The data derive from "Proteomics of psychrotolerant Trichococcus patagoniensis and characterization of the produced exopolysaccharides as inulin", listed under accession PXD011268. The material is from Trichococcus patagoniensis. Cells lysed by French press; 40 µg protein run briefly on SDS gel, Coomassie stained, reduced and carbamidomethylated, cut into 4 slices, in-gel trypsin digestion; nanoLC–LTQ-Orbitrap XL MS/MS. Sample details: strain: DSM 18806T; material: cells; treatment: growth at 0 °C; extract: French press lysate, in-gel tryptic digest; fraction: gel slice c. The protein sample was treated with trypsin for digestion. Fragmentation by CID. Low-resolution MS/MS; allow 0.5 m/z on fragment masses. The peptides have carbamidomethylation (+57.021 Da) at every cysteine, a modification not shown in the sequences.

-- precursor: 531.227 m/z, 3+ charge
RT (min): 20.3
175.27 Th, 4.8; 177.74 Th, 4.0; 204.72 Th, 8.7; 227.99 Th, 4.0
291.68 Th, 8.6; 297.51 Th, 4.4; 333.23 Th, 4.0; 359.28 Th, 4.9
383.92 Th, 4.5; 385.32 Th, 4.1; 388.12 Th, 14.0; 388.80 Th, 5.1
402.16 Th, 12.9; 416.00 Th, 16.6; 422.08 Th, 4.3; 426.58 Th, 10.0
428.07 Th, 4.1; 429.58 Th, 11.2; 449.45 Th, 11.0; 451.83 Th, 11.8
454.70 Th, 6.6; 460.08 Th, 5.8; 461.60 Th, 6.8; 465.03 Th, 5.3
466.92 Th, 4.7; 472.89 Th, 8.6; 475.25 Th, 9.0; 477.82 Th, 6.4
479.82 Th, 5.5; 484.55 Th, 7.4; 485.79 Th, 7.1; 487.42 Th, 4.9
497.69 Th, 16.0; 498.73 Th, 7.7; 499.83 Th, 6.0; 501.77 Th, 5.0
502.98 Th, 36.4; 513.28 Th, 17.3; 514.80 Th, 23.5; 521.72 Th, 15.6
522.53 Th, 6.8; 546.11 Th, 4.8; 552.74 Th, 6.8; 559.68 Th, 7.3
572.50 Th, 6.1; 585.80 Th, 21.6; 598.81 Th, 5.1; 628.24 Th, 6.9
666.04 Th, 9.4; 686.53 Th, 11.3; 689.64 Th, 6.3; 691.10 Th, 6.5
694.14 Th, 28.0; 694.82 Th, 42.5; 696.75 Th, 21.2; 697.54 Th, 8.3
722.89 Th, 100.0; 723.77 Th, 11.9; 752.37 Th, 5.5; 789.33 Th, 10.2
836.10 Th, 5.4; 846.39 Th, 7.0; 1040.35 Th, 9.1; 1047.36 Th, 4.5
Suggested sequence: FGGCMHINEPNCR
Assignment confidence: confident, 99%
Lower-ranked matches: -
Chemical formula: C64H98N22O20S3
Calculated monoisotopic mass: 1590.6490 Da
Intensity explained: 33%
Source protein: Small ribosomal subunit biogenesis GTPase RsgA (rsgA, A0A2T5IRG3)
Position in protein: 250-262
Interpreted peaks:
175.27 Th, 4.8 "y(1)"; 177.74 Th, 4.0 "?"; 204.72 Th, 8.7 "?"; 227.99 Th, 4.0 "?"
291.68 Th, 8.6 "?"; 297.51 Th, 4.4 "?"; 333.23 Th, 4.0 "?"; 359.28 Th, 4.9 "?"
383.92 Th, 4.5 "?"; 385.32 Th, 4.1 "?"; 388.12 Th, 14.0 "?"; 388.80 Th, 5.1 "?"
402.16 Th, 12.9 "b(7)++"; 416.00 Th, 16.6 "?"; 422.08 Th, 4.3 "b(4)"; 426.58 Th, 10.0 "?"
428.07 Th, 4.1 "?"; 429.58 Th, 11.2 "?"; 449.45 Th, 11.0 "?"; 451.83 Th, 11.8 "y(7)++"
454.70 Th, 6.6 "?"; 460.08 Th, 5.8 "?"; 461.60 Th, 6.8 "?"; 465.03 Th, 5.3 "?"
466.92 Th, 4.7 "?"; 472.89 Th, 8.6 "?"; 475.25 Th, 9.0 "?"; 477.82 Th, 6.4 "?"
479.82 Th, 5.5 "?"; 484.55 Th, 7.4 "?"; 485.79 Th, 7.1 "?"; 487.42 Th, 4.9 "?"
497.69 Th, 16.0 "?"; 498.73 Th, 7.7 "?"; 499.83 Th, 6.0 "?"; 501.77 Th, 5.0 "?"
502.98 Th, 36.4 "?"; 513.28 Th, 17.3 "?"; 514.80 Th, 23.5 "b(9)-H2O++"; 521.72 Th, 15.6 "?"
522.53 Th, 6.8 "?"; 546.11 Th, 4.8 "y(4)"; 552.74 Th, 6.8 "?"; 559.68 Th, 7.3 "?"
572.50 Th, 6.1 "b(10)++"; 585.80 Th, 21.6 "y(9)++"; 598.81 Th, 5.1 "?"; 628.24 Th, 6.9 "?"
666.04 Th, 9.4 "y(10)++"; 686.53 Th, 11.3 "?"; 689.64 Th, 6.3 "?"; 691.10 Th, 6.5 "?"
694.14 Th, 28.0 "y(11)++"; 694.82 Th, 42.5 "?"; 696.75 Th, 21.2 "?"; 697.54 Th, 8.3 "?"
722.89 Th, 100.0 "y(12)++"; 723.77 Th, 11.9 "?"; 752.37 Th, 5.5 "?"; 789.33 Th, 10.2 "y(6)"
836.10 Th, 5.4 "?"; 846.39 Th, 7.0 "?"; 1040.35 Th, 9.1 "?"; 1047.36 Th, 4.5 "?"